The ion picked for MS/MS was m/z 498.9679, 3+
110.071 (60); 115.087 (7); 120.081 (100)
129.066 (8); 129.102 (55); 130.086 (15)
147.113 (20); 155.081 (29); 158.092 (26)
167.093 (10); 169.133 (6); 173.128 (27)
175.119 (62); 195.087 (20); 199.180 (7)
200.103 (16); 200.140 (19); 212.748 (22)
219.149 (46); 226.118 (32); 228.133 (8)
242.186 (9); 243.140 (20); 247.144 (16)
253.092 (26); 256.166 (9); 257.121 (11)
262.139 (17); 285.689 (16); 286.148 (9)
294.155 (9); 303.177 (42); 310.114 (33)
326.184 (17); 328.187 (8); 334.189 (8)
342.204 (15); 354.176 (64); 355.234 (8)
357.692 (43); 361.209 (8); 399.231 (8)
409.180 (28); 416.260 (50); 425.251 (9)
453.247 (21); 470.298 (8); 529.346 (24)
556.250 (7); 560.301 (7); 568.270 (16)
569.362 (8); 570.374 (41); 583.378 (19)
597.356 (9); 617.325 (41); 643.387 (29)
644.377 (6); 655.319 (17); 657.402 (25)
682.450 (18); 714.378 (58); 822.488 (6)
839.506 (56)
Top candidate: IKIEVVVPGAQVDK [99%]
Monoisotopic mass: 1493.8817 Da | Mass error: +0.1 ppm | Backbone bonds with an ion: 9 of 13 | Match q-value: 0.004 | Measured neutral mass: 1493.882 Da
Fragment annotation:
714.378  y7
129.102  y1-H2O
357.692  y7 2+
617.325  y6
147.113  y1
583.378  b5
682.450  b6
262.139  y2
130.086  y1-NH3
242.186  b2
361.209  y3
560.301  y5
169.133  b3-H2O 2+

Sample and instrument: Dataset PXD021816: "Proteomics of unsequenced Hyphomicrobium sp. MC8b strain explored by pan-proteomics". Origin (species): Hyphomicrobium sp. MC8b. Conditions of this sample: strain: MC8b; material: cells; medium: mineral minimal medium; time: exponential phase; genome: PRJEB40967. The protein sample was treated with trypsin for digestion. Instrument for these spectra: Q Exactive HF.